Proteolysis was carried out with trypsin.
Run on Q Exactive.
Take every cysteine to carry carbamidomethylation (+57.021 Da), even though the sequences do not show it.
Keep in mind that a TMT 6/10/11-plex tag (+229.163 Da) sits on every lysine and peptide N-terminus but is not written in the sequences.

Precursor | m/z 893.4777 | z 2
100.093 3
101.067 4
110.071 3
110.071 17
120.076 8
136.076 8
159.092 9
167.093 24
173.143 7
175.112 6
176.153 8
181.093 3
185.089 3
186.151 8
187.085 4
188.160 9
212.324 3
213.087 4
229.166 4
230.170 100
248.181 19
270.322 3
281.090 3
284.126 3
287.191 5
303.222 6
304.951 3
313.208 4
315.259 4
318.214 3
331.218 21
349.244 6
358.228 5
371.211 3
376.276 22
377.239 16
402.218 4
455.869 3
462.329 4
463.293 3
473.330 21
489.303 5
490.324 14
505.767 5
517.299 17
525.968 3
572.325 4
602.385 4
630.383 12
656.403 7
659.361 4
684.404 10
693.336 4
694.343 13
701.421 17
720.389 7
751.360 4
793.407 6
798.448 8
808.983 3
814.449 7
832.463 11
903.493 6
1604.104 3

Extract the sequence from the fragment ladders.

The 2+ precursor at m/z 893.4777 corresponds to a neutral mass of 1784.941 Da.

For the y series, read from the C-terminus and start from water plus a proton (19.018):
y1 376.276: +357.258 = K(+229.16)
y2 473.330: +97.054 = P
y4 720.389: +247.059 = a mass that would fit C(+57.02) + S
MH+ - last y ion: 1065.56 = an unassigned stretch

The b ladder begins at 1.007 (a proton) and is read from the N-terminus:
b1 331.218: +330.211 = T with the terminal +229.16
b2 517.299: +186.081 = W
b3 630.383: +113.084 = L/I
b4 701.421: +71.038 = A
b5 832.463: +131.042 = M
b6 903.493: +71.030 = A

Given the precursor mass, the b ion at 903.493 and the y ion at 720.389 break bonds that are 163.07 apart: Y

Together the steps give TWLAMAY<gap 247.059>PK, with each open stretch written as its mass. Each L may be isoleucine.

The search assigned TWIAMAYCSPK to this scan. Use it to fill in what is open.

247.059 Da is C[Carbamidomethyl]S, whose residues add up to 247.063.
Peptide mass: 1784.936 Da (calculated).

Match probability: 99%
Identified fragments: 230.170 = cleaved tag | 376.276 = y1 | 473.330 = y2 | 331.218 = b1 | 517.299 = b2 | 701.421 = b4 | 630.383 = b3 | 832.463 = b5 | 159.092 = immonium W | 136.076 = immonium Y | 720.389 = y4 | 814.449 = b5-H2O | 303.222 = a1 | 903.493 = b6 | 489.303 = a2 | 602.385 = a3 | 371.211 = internal-WIA